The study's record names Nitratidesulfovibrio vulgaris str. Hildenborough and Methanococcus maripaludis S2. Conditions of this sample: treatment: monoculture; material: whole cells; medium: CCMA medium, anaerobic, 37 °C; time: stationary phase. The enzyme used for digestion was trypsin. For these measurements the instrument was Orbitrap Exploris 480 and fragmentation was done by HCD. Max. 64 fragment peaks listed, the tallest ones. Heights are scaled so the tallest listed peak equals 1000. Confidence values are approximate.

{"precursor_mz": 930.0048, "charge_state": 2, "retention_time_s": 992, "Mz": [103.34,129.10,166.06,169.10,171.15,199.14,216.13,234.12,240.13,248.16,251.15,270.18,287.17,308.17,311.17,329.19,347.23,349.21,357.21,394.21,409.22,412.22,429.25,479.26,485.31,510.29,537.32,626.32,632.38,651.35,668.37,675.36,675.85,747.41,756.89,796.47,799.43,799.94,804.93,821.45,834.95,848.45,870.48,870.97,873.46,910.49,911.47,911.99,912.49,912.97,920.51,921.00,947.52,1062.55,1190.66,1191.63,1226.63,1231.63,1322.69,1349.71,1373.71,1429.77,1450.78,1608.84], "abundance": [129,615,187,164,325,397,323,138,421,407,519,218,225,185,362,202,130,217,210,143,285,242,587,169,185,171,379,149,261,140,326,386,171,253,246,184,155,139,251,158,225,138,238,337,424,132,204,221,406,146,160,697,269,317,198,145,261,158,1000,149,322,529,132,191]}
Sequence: IHGTKPTVDVTAEYVTK
ID confidence: 99%
Elemental formula: C83H135N21O27; Precursor mass error: +6.1 ppm; Explained intensity: 38%; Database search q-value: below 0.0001; From protein: Protein-glutamate methylesterase/protein-glutamine glutaminase (cheB, P62647); Position in protein: 272-288; Species: Methanococcus maripaludis; Measured neutral mass: 1857.995 Da; Order not shown by the fragments: P6-D9, V10-E13, T16-K17
Peaks accounted for:
129.10	y1-18
248.16	y2
251.15	b2
287.17	int. GTK
308.17	b3
347.23	y3
409.22	b4
510.29	y4
537.32	b5
675.36	b13^2
756.89	b14^2
804.93	y15^2
873.46	y16^2
910.49	y8
921.00	precursor-18^2
1322.69	y12
1349.71	b13
1450.78	y13
1608.84	y15